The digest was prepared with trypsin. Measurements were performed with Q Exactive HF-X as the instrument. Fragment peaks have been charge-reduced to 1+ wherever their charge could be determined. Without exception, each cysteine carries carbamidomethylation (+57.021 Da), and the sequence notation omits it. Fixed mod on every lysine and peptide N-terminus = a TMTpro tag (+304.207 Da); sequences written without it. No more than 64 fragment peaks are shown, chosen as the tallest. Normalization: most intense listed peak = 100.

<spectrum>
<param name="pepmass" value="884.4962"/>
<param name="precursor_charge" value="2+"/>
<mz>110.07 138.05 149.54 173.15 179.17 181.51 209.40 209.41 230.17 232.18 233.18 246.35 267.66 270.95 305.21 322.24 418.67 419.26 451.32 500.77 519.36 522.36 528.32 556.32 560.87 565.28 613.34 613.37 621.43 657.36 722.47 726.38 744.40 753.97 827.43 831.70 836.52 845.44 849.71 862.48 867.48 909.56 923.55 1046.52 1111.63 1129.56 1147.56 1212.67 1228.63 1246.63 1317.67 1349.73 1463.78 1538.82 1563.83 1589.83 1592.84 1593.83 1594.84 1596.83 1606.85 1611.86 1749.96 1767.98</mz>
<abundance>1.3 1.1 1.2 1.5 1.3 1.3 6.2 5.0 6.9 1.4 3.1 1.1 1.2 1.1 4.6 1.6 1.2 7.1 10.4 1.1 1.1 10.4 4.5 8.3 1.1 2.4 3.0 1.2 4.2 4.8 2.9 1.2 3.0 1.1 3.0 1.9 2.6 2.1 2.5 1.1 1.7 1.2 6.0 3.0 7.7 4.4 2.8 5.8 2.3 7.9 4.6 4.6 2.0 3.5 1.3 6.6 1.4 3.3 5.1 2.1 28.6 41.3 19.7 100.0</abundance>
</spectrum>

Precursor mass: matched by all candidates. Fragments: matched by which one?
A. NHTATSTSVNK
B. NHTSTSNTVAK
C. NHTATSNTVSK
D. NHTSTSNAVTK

The answer is B, NHTSTSNTVAK. Count of matched b and y ions: 8 for A, 18 for B, 8 for C and 14 for D.

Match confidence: almost certain
Ion assignments: 110.07 (imm. H), 305.21 (cleaved tag), 419.26 (b1), 451.32 (y1), 522.36 (y2), 528.32 (a2), 556.32 (b2), 565.28 (b8-H2O(2+)), 621.43 (y3), 657.36 (b3), 722.47 (y4), 726.38 (b4-H2O), 744.40 (b4), 827.43 (b5-H2O), 836.52 (y5), 845.44 (b5), 923.55 (y6), 1046.52 (b7), 1111.63 (y8), 1129.56 (b8-H2O), 1147.56 (b8), 1212.67 (y9), 1228.63 (b9-H2O), 1246.63 (b9), 1317.67 (b10), 1349.73 (y10), 1767.98 (parent)